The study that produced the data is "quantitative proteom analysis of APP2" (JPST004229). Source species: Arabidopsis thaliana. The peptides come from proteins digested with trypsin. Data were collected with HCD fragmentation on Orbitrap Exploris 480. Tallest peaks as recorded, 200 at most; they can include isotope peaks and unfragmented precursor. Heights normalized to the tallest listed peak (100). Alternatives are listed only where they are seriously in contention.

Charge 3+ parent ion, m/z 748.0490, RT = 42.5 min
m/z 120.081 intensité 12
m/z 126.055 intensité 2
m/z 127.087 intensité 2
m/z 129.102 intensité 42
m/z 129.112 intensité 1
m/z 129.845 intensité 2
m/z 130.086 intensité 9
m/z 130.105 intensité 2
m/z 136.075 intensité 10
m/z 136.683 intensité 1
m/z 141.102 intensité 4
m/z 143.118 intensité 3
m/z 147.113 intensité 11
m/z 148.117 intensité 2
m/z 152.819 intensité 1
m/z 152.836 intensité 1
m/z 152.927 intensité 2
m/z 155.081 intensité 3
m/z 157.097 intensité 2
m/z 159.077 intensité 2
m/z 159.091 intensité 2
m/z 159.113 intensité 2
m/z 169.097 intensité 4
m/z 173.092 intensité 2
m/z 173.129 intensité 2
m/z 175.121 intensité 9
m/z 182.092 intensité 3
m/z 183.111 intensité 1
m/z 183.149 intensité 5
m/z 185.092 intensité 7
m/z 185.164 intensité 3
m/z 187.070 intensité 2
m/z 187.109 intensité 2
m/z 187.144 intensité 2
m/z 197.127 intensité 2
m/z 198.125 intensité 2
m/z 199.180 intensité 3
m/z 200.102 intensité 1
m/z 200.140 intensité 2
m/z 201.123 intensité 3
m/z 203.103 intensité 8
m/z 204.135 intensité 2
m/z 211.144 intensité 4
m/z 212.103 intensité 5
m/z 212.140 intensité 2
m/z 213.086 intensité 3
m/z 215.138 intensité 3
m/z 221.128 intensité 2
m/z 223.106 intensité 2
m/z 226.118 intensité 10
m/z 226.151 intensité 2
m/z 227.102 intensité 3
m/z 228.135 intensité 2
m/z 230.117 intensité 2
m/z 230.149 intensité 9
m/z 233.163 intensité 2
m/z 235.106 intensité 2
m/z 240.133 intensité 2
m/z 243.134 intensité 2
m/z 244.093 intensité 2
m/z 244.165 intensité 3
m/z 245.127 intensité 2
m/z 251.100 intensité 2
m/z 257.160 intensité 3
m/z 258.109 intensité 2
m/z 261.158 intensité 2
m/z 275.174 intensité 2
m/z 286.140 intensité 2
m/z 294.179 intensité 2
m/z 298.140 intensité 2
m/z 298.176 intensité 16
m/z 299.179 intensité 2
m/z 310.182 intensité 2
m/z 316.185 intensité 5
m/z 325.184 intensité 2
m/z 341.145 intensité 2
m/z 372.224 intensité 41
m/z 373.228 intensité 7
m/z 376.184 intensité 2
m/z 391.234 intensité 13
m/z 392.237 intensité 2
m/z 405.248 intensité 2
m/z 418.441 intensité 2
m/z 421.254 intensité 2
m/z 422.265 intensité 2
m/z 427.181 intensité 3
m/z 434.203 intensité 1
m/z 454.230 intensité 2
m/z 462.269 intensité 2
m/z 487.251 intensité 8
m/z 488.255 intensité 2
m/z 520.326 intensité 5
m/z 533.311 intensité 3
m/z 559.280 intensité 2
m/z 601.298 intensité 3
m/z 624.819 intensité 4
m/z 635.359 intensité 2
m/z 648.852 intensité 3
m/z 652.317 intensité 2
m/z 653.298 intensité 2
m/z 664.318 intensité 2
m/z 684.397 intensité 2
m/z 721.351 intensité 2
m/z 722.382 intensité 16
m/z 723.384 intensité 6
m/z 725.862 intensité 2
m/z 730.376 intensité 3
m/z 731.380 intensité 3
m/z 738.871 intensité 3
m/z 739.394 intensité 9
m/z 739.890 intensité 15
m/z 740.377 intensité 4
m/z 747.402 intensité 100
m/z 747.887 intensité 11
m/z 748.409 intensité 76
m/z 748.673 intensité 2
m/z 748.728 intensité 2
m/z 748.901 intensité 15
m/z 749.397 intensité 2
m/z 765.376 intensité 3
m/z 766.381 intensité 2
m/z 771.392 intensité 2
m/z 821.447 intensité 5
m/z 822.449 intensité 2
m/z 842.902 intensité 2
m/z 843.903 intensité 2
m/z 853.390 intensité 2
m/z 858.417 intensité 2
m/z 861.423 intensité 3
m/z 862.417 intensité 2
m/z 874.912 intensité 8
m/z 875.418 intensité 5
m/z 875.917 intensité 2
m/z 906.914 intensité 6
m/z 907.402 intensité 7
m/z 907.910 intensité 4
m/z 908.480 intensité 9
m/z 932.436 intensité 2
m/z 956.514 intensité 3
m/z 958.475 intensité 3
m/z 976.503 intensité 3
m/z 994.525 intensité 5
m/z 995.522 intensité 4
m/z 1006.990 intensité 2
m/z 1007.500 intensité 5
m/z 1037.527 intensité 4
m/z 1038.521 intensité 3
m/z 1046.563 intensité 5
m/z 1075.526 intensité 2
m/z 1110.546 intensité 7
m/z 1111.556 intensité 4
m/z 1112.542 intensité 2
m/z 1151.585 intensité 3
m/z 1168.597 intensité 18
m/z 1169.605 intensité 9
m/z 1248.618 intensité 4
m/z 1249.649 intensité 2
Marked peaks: 175.121 (y1) | 421.254 (y3) | 520.326 (y4) | 635.359 (y5) | 722.382 (y6) | 821.447 (y7) | 908.480 (y8) | 1037.527 (y9) | 1151.585 (y10) | 1248.618 (y11) | 624.819 (y11++) | 861.423 (y16++) | 958.475 (y18++) | 1006.990 (y19++) | 230.149 (b2) | 261.158 (b5++) | 994.525 (b10) | 257.160 (y2-NH3) | 212.140 (b2-H2O) | 310.182 (b3-NH3) | 976.503 (b10-H2O) | 853.390 (b17-NH3++) | 298.176 (internal PIS) | 341.145 (internal PNE) | 405.248 (internal PPPI) | 120.081 (immonium F) | 299.179 (internal PIS 13C) | 723.384 (y6 13C) | 822.449 (y7 13C) | 995.522 (b10 13C) | 1007.500 (y19++ 13C) | 1038.521 (y9 13C)
Peptide call: TKPPPISDGTPNESVSDVFVR [confident]
Mods: none; Chemical formula: C98H156N26O34; Theoretical neutral mass: 2241.1277 Da; Precursor error: -1.1 ppm; Explained intensity: 18%; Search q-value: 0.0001; Neutral mass: 2241.125 Da